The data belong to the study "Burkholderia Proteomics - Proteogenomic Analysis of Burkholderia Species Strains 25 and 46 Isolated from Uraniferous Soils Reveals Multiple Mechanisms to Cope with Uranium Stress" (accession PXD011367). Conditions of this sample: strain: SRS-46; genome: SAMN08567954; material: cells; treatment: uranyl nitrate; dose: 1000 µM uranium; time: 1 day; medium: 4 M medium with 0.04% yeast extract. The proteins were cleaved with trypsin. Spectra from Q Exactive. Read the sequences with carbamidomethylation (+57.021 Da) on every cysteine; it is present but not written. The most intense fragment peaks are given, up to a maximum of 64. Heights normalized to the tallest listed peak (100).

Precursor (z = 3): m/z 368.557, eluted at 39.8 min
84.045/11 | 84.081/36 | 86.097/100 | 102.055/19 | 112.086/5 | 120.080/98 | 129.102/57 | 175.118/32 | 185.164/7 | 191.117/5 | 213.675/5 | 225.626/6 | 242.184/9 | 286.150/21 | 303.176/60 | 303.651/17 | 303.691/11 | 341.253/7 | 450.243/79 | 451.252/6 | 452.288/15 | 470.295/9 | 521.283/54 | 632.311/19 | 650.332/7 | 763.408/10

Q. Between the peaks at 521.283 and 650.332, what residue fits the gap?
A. Gap: 129.049 | Match: glutamate (E) | Residue mass: 129.043

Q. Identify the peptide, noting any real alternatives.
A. LKVLEAFQR, probability 98%

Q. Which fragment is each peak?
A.
m/z 175.118: y1
m/z 303.176: y2
m/z 450.243: y3
m/z 225.626: y3 2+
m/z 521.283: y4
m/z 650.332: y5
m/z 763.408: y6
m/z 242.184: b2
m/z 341.253: b3
m/z 286.150: y2-NH3
m/z 632.311: y5-H2O
m/z 470.295: int KVLE
m/z 84.045: Imm-E-H2O
m/z 84.081: Imm-K-NH3
m/z 86.097: Imm-L/I
m/z 102.055: Imm-E
m/z 112.086: Imm-R-NH3
m/z 120.080: Imm-F

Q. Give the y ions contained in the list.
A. y1, y2, y3, y4, y5 and y6.

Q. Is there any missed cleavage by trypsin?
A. 1 (after K2).

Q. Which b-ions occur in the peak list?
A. b2 and b3.

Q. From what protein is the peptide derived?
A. DNA-directed RNA polymerase subunit beta' (rpoC, A0A2S8I1R0, Burkholderia cepacia), residues 221 to 229; it is shared, with other genes numbering 1.